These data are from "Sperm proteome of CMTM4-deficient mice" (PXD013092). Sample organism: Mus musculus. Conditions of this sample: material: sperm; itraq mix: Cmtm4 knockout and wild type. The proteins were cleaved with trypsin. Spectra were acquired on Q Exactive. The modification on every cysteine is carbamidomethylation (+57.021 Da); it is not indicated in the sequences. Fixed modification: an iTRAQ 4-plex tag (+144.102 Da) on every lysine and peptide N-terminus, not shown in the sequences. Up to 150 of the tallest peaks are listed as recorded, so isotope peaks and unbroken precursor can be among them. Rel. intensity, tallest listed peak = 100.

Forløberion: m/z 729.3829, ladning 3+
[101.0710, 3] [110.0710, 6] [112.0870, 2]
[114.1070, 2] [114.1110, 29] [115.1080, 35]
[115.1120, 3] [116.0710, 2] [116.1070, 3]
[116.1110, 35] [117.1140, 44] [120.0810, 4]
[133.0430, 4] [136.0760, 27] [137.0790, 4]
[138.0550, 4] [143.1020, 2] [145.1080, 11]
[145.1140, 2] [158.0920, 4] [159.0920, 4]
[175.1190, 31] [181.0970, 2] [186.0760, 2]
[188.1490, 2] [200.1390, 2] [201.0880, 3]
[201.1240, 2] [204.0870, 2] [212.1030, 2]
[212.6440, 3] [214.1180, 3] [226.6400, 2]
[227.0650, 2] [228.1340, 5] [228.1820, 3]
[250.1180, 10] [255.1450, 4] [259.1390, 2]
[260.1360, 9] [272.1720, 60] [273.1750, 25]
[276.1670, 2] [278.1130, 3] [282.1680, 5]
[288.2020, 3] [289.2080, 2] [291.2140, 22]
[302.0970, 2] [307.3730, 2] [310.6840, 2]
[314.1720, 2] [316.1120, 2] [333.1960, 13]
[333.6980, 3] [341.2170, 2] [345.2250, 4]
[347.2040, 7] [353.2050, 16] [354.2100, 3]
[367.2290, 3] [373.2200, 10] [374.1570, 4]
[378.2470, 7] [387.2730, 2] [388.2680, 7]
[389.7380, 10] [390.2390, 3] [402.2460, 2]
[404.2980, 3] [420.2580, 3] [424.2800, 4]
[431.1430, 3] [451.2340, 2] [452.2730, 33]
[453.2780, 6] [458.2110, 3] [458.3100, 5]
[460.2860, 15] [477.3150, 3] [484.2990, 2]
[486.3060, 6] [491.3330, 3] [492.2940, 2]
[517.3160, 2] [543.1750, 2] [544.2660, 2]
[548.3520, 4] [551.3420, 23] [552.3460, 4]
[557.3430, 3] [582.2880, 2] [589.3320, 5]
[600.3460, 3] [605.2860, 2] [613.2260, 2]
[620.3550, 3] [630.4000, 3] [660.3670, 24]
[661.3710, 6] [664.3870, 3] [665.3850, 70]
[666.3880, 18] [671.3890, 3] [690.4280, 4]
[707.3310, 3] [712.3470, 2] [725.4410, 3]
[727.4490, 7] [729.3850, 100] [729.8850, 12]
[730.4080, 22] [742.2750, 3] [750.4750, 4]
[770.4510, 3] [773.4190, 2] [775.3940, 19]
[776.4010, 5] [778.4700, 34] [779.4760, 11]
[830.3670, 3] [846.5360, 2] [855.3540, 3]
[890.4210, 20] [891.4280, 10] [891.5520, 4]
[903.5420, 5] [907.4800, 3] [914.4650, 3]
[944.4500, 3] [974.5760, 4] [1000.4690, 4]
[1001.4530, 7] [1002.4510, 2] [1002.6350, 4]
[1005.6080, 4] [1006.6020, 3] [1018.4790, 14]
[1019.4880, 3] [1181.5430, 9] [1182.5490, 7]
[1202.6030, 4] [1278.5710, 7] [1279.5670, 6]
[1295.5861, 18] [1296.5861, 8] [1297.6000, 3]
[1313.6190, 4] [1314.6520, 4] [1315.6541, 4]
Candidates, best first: {"HAVVNLINYQDDAELATR": "99%"}
PTMs: only the fixed ones; Formula: C92[13C]3H152N27[15N]O31; Calculated mass: 2185.1249 Da; Matched intensity: 67%; Bond coverage: 17 of 17; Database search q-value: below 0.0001; Source protein: Catenin beta-1 (Ctnnb1, Q02248); Species: Mus musculus; Observed mass: 2185.127 Da
Peak identities: y1 = 175.1190, y2 = 276.1670, y3 = 347.2040, y4 = 460.2860, y5 = 589.3320, y6 = 660.3670, y7 = 775.3940, y8 = 890.4210, y9 = 1018.4790, y10 = 1181.5430, y11 = 1295.5861, b1 = 282.1680, b2 = 353.2050, b3 = 452.2730, b3^2 = 226.6400, b4 = 551.3420, b5 = 665.3850, b5^2 = 333.1960, b6 = 778.4700, b6^2 = 389.7380, b7 = 891.5520, y1-NH3 = 158.0920, y2-NH3 = 259.1390, y9-H2O = 1000.4690, y9-NH3 = 1001.4530, a3 = 424.2800, a6 = 750.4750, parent^3 = 729.3850, int. NL-CO = 200.1390, int. AE = 201.0880, int. VN = 214.1180, int. NL = 228.1340, int. NY-CO = 250.1180, int. NY = 278.1130, int. DDA = 302.0970, int. AEL = 314.1720, int. DAE = 316.1120, int. NLI = 341.2170, int. DDAE = 431.1430, Imm-Q = 101.0710, Imm-H = 110.0710, Imm-R-NH3 = 112.0870, Imm-Y = 136.0760, cleaved tag = 145.1080, reporter ion = 114.1070, reporter ion = 114.1110, reporter ion = 115.1080, reporter ion = 115.1120, reporter ion = 116.1070, reporter ion = 116.1110, reporter ion = 117.1140, Imm-Y M+1 = 137.0790, b5^2 M+1 = 333.6980, b2 M+1 = 354.2100, b6^2 M+1 = 390.2390, b3 M+1 = 453.2780, b4 M+1 = 552.3460, y6 M+1 = 661.3710, b5 M+1 = 666.3880, y7 M+1 = 776.4010, b6 M+1 = 779.4760, y8 M+1 = 891.4280, y9-NH3 M+1 = 1002.4510, y9 M+1 = 1019.4880, y10 M+1 = 1182.5490, y11 M+1 = 1296.5861, y11 M+2 = 1297.6000